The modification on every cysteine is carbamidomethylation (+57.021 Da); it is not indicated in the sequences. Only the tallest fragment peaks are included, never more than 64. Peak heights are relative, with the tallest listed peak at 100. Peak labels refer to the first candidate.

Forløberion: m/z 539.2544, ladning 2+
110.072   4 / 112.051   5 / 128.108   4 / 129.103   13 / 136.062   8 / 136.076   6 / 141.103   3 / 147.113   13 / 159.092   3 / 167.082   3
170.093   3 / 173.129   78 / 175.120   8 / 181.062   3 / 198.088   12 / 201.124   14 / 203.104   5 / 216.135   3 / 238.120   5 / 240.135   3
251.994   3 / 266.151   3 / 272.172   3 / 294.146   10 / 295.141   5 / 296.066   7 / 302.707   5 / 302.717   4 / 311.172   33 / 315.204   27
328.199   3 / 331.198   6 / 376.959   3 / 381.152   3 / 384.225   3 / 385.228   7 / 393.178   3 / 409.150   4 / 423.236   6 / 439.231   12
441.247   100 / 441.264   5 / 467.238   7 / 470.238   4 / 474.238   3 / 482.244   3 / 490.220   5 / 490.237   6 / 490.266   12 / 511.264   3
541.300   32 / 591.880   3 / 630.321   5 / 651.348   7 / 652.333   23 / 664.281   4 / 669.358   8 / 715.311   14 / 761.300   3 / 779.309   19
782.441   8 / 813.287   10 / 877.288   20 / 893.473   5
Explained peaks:
y1	147.11
y3	315.20
y5	541.30
y6	669.36
y7	782.44
b2	296.07
b3	409.15
y1-H2O	129.10
y2-NH3	201.12
y6-H2O	651.35
y6-NH3	652.33
y8-NH3	893.47
b2-H3PO4	198.09
b3-H3PO4	311.17
b4-H3PO4	439.23
a3	381.15
precursor-H3PO4++	490.27
Possible sequences: {"S[Phospho]QLQPEPAK": "almost certain"}
Elemental formula: C43H73N12O18P; Calculated monoisotopic mass: 1076.4903 Da; Precursor mass error: +3.6 ppm; Explained intensity: 36%; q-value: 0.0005; Protein match: ERC protein 2 (ERC2, O15083); Residues: 364-372

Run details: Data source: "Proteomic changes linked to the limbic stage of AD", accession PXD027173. The sample analysed here came from Homo sapiens. The sample: material: brain tissue, perirhinal cortex; clinical group: Alzheimer's disease (Braak stage III-IV); extract: Fe(III)-IMAC phosphopeptide enrichment. The digest was prepared with trypsin. Data were collected with HCD fragmentation on Q Exactive HF.